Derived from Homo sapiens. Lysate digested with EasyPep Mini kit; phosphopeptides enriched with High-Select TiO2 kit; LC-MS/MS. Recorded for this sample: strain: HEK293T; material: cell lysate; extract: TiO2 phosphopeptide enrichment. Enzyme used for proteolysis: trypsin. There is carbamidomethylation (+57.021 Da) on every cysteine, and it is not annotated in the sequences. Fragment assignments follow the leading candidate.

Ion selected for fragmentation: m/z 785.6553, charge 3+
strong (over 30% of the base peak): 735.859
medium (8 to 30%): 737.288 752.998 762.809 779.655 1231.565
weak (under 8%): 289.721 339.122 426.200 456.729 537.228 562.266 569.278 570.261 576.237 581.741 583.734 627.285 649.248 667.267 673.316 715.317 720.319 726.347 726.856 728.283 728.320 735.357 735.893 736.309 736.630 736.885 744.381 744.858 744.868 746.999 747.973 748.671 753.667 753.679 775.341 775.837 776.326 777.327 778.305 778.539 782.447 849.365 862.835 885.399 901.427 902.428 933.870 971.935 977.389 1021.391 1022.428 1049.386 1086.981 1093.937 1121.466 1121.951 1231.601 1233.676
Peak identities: [(456.729, "y7^2"), (862.835, "y13^2"), (933.870, "y15^2"), (977.389, "y16^2"), (849.365, "y14-H3PO4^2"), (971.935, "y17-H3PO4^2"), (752.998, "parent-H3PO4^3"), (779.655, "parent-H2O^3")]
Best hit: LGSGSSAAS[+79.9663]EEEEEEEEPPRR
Chance of being right: 90%
Lower-ranked matches: none
Mods: phosphorylation on S9
Elemental formula: C90H144N27O45P
Monoisotopic mass: 2353.9547 Da
Mass error: -4.5 ppm
Intensity explained: 13%
Taxon: Homo sapiens
Residues the ladder does not order: L1-S5, S9-E14, E15-R21